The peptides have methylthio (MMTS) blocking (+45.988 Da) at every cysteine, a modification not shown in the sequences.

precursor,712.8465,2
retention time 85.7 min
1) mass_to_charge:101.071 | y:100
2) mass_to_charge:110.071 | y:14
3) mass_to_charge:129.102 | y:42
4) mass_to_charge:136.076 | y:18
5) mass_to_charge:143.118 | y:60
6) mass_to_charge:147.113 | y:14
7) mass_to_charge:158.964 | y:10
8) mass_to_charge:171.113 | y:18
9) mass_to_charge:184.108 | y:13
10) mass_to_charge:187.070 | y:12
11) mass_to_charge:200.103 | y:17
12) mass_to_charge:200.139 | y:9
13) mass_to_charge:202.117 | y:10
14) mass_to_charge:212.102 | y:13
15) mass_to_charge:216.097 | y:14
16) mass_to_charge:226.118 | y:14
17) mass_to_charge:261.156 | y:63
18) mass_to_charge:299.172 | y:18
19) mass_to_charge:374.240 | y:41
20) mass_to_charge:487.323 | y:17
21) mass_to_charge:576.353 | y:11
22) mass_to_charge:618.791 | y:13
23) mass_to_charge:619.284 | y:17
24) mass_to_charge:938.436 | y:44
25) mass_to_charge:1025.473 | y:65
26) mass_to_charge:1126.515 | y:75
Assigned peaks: 147.11 y1 +K | 261.16 y2 +N | 374.24 y3 +L | 487.32 y4 +L | 938.44 y8 | 1025.47 y9 +S | 1126.52 y10 +T | 171.11 b2 +VA | 299.17 b3 +Q | 129.10 y1-H2O | 618.79 y11-H2O^2+ | 619.28 y11-NH3^2+ | 143.12 a2 | 200.10 internal-AQ | 216.10 internal-NT | 101.07 imm. Q
Leading candidate: VAQTSSCNTLLNK
Est. probability: 0.99
Alternatives: none
Elemental formula: C57H101N17O21S2; Error: -1.0 ppm; Bonds covered: 8 of 12; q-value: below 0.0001; From protein: Protein DSE3 (DSE3, Q08729); Position in protein: 357-369; Protein's organism: Saccharomyces cerevisiae; Measured neutral mass: 1423.678 Da

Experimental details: Source organism: Saccharomyces cerevisiae. Experimental condition: material: whole cell lysate, affinity pulldown eluate; medium: YPD; time: mid-exponential phase. The digestion used trypsin. Acquired on Q Exactive.